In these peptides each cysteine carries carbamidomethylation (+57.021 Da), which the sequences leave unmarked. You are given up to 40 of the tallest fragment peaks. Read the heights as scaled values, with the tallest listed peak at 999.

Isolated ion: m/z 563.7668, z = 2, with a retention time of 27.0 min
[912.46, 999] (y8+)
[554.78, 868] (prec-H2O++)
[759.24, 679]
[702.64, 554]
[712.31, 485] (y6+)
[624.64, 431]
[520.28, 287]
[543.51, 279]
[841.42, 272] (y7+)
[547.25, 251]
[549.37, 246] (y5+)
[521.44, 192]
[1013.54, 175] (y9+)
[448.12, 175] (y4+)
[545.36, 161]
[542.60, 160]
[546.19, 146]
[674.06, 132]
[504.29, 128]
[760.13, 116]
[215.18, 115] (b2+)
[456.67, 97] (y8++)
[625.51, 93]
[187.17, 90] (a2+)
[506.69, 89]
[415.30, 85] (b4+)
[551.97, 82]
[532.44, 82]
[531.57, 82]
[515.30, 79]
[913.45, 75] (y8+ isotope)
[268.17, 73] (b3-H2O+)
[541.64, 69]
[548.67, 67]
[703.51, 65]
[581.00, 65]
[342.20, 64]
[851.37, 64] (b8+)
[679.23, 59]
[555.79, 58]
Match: LTAEYTGDEK
Estimated confidence: high
PTMs: none
Molecular formula: C48H75N11O20
Precursor mass error: +0.1 ppm
Intensity explained: 46%
Bond coverage: 7 of 9
Observed mass: 1125.519 Da

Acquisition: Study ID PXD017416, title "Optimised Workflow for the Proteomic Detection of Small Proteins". The sample comes from Bacillus subtilis subsp. subtilis str. 168. The sample: strain: 168 trp+; material: cells; extract: Lys-C digest; method: LTQ Orbitrap Elite, CID. Tandem mass spectra were obtained by CID. Fragments were measured at unit resolution, so match them within 0.5 m/z.